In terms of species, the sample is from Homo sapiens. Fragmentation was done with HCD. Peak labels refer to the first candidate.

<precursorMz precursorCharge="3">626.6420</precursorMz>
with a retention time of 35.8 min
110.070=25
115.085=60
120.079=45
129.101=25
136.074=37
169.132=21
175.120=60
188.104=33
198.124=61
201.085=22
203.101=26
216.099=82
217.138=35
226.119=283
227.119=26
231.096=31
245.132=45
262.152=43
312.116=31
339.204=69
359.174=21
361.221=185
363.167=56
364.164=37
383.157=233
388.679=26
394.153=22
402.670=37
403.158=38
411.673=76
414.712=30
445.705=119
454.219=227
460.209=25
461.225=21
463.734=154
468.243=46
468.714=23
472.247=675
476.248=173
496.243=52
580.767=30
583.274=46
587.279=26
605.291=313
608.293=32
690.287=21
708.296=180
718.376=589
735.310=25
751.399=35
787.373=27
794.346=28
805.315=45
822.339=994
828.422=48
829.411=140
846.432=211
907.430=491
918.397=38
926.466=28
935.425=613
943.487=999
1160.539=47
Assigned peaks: {"y1 +R": 175.12, "y2 +S": 262.15, "y3 +V": 361.22, "y4 +D": 476.25, "y5 +E": 605.29, "y6 +L": 718.38, "y7 +Q": 846.43, "y8 +P": 943.49, "y8^2": 472.25, "b6": 708.30, "b7 +N": 822.34, "b7^2": 411.67, "b8 +I": 935.43, "b10 +PQ": 1160.54, "b10^2": 580.77, "y5-H2O": 587.28, "y7-H2O": 828.42, "y7-NH3": 829.41, "y7-H2O^2": 414.71, "y8-NH3": 926.47, "y8-NH3^2": 463.73, "b6-H2O": 690.29, "b7-NH3": 805.32, "b7-H2O^2": 402.67, "b7-NH3^2": 403.16, "b8-NH3": 918.40, "a7": 794.35, "a8": 907.43, "internal PQ-CO": 198.12, "internal PQ": 226.12, "internal IPQ": 339.20, "internal PQLED": 583.27, "Y immonium": 136.07}
Top candidate: SGYREDNIPQLEDVSR
Conf.: high
Elemental formula: C78H124N24O30
Precursor error: +6.7 ppm
Matched intensity: 82%
Backbone bonds with an ion: 10 of 15
From protein: Tyrosine 3-monooxygenase (TH, P07101)
Position in protein: 293-308
Taxon: Homo sapiens
Precursor neutral mass: 1876.904 Da